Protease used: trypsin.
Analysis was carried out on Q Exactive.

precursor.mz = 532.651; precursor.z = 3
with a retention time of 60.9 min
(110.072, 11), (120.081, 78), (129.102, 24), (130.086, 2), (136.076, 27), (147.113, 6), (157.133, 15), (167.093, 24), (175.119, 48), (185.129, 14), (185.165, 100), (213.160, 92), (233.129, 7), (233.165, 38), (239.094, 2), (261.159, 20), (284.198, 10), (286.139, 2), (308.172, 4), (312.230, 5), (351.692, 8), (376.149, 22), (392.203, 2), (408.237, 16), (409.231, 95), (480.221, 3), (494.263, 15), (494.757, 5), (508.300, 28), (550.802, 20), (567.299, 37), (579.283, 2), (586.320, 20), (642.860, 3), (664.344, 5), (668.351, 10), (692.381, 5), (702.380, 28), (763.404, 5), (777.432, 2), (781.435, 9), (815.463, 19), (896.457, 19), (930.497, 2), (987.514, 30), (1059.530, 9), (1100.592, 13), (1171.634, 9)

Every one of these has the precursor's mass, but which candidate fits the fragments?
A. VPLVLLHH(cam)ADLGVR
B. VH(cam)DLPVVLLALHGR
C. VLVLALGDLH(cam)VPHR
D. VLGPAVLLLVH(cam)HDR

Candidate C.

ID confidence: 90%
Assigned peaks: imm. H at 110.072 | int LA-CO at 157.133 | y1 at 175.119 | int LA at 185.129 | a2 at 185.165 | b2 at 213.160 | int VLA at 284.198 | int LGD at 286.139 | int LH(cam) at 308.172 | b3 at 312.230 | y5 2+ at 351.692 | y3-NH3 at 392.203 | y6 2+ at 408.237 | y3 at 409.231 | int GDLH(cam) at 480.221 | y8 2+ at 494.263 | y4 at 508.300 | y9 2+ at 550.802 | y10 2+ at 586.320 | y11 2+ at 642.860 | y5 at 702.380 | y6 at 815.463 | y7 at 930.497 | y8 at 987.514 | y9 at 1100.592 | y10 at 1171.634